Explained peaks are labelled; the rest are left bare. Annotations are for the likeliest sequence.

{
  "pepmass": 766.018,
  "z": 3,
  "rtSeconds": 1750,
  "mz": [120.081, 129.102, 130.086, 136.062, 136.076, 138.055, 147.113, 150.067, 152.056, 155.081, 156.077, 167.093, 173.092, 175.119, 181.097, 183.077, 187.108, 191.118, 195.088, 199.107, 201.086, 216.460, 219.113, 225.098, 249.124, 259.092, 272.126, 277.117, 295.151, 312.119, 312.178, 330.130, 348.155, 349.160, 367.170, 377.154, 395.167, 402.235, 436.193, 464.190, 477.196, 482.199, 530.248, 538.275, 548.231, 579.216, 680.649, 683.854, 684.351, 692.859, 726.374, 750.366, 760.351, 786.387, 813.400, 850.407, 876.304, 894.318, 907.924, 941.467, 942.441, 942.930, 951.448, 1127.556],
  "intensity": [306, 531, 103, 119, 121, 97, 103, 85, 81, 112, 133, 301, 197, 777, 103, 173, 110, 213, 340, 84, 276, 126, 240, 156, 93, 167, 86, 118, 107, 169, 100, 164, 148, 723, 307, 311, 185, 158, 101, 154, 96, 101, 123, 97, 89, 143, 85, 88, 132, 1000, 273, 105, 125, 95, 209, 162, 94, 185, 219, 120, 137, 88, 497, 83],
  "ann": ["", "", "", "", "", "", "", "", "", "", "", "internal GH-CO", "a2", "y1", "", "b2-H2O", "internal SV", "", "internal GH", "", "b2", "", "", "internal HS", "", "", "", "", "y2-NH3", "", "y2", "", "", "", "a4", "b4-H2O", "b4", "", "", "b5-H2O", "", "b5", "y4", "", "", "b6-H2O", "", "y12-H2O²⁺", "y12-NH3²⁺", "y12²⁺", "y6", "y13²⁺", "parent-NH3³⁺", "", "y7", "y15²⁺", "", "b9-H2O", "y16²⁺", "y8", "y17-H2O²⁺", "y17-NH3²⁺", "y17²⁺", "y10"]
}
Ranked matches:
1) EAGHSDEADTRSVQSPVSMHR	99%
Formula: C91H146N32O36S; Monoisotopic mass: 2295.0298 Da; Bond coverage: 13 of 20; Residues whose order the peaks leave open: E1-A2, G3-H4, E7-A8, T10-R11, S12-V13, P16-V17, S18-M19

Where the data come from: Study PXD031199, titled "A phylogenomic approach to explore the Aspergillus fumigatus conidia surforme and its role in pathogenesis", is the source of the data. Sample details: material: conidial surface peptides (trypsin shaving); medium: potato dextrose agar. Protease used: trypsin. Instrument for these spectra: Q Exactive HF.